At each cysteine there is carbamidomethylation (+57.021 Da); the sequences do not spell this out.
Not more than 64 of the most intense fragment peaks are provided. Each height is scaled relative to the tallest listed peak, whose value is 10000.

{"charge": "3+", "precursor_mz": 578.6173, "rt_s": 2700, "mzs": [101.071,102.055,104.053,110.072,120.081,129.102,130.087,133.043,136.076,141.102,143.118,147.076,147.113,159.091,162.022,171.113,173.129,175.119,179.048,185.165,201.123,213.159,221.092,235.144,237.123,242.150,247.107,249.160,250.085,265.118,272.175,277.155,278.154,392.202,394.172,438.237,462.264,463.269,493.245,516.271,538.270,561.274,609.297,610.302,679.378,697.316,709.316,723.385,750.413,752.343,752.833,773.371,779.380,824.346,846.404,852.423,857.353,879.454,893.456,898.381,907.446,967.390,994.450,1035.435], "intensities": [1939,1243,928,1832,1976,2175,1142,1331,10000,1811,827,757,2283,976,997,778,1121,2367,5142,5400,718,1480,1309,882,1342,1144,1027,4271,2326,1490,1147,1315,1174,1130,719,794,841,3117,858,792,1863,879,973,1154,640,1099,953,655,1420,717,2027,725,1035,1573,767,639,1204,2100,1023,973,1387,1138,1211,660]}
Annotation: 136.076 imm Y, 185.165 a2, 147.113 y1, 129.102 y1-H2O, 752.833 y13-NH3²⁺, 101.071 imm Q, 538.270 y4, 110.072 imm H, 213.159 b2, 133.043 imm C(cam), 102.055 imm E, 278.154 y2, 130.087 y1-NH3, 697.316 y12²⁺, 898.381 y7, 104.053 imm M, 752.343 y13-H2O²⁺, 1035.435 y8
Assignment: VLQGSITHCAEPYMK (0.99)
Mods: only the fixed ones; Molecular formula: C75H120N20O23S2; Monoisotopic mass: 1732.8277 Da; Precursor error: +1.4 ppm; Explained intensity: 38%; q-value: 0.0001; Organism: Homo sapiens; Measured neutral mass: 1732.830 Da

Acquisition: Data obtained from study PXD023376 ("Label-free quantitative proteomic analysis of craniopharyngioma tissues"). The biological material was derived from Homo sapiens. Sample details: material: tumor tissue; clinical group: papillary craniopharyngioma. Digestion enzyme: trypsin. Instrument and fragmentation method: Q Exactive Plus, HCD.